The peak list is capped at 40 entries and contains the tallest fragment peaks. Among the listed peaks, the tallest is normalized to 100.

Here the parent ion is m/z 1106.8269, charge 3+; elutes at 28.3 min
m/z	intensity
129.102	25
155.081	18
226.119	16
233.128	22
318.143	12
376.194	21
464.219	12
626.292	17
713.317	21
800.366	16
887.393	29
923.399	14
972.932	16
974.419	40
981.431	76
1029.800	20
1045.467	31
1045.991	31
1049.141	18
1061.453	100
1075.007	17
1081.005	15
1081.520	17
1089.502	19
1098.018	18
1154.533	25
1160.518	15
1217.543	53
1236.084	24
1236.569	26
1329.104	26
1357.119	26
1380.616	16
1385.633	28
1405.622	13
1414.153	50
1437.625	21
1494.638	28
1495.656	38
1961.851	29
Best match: SSGPYGGGGQYFAKPQNQGGYGVSSSSSSYGSGR (near certain, 99%)
PTMs: none
Calculated mass: 3317.4610 Da
Backbone bonds with an ion: 22 of 33
Precursor neutral mass: 3317.459 Da
Stretches of unproven order: S1-G3, G8-Q10, P15-Q18, S29-Y30, G31-R34
Peak annotations:
376.194 → y4
626.292 → y6 +SY
713.317 → y7 +S
800.366 → y8 +S
887.393 → y9 +S
974.419 → y10 +S
1061.453 → y11 +S
1160.518 → y12 +V
1217.543 → y13 +G
1380.616 → y14 +Y
1437.625 → y15 +G
1494.638 → y16 +G
1961.851 → y20
981.431 → y20++
1045.467 → y21++ +K
1081.005 → y22++ +A
1154.533 → y23++ +F
1236.084 → y24++ +Y
1357.119 → y27++ +GGQ
1385.633 → y28++ +G
1414.153 → y29++ +G
1495.656 → y30++ +Y
1029.800 → y31+++ +P
972.932 → y20-NH3++
1405.622 → y29-NH3++
155.081 → internal-GP
226.119 → internal-PQ
318.143 → internal-GPY

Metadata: Sample details: run type: standard. The data were collected using HCD fragmentation. The sample consists of synthetic peptides.